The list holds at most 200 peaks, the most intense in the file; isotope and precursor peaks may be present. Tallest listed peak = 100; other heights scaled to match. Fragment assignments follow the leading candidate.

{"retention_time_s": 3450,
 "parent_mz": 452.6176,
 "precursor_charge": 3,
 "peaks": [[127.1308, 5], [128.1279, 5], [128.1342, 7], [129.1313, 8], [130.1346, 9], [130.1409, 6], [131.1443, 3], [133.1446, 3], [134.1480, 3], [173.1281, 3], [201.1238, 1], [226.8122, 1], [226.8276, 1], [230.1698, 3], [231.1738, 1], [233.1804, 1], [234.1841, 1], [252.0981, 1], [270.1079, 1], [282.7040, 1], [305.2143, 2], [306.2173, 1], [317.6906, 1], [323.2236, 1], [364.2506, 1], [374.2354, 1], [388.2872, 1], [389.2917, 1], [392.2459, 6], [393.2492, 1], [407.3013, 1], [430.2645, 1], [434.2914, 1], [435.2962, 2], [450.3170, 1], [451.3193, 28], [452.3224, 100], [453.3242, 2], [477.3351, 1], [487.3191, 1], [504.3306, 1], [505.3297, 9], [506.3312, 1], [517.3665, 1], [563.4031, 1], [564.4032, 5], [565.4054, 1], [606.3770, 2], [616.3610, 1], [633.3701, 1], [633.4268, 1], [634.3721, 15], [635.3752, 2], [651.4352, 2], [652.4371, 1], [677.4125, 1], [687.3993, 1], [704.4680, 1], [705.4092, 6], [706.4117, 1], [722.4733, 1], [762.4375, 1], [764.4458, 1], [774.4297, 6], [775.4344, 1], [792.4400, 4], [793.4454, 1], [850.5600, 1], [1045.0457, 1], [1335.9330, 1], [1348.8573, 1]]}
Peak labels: y2 564.4032, y2(2+) 282.7040, y3 651.4352, y4 722.4733, b1 392.2459, b2 505.3297, b3 634.3721, b4 705.4092, b5 792.4400, y1-NH3 434.2914, y3-H2O 633.4268, y4-H2O 704.4680, b2-H2O 487.3191, b3-H2O 616.3610, b4-H2O 687.3993, b5-H2O 774.4297, a1 364.2506, a2 477.3351, a3 606.3770, a4 677.4125, a5 764.4458, int SI-CO 173.1281, int SI 201.1238, tag ion 305.2143, tag reporter 127.1308, tag reporter 128.1279, tag reporter 128.1342, tag reporter 129.1313, tag reporter 130.1346, tag reporter 130.1409, tag reporter 131.1443, tag reporter 133.1446, tag reporter 134.1480, tag ion 13C 306.2173, b1 13C 393.2492, b2 13C 506.3312, y2 13C 565.4054, b3 13C 635.3752, y3 13C 652.4371, b4 13C 706.4117, b5-H2O 13C 775.4344, b5 13C 793.4454
Interpretation: [+304.2071]-SLEASIK[+304.2071]
How sure: fairly confident, 95%
Other possibilities: none close
Mods: a TMTpro tag on the N-terminus and a TMTpro tag on K7; Formula: C48[13C]14H108N10[15N]4O18; Calculated mass: 1354.8317 Da; Intensity explained: 46%; Backbone bonds with an ion: 5 of 6; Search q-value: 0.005; Precursor neutral mass: 1354.831 Da

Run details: Peptides were generated by digestion with trypsin. Note that the instrument was Orbitrap Fusion Lumos.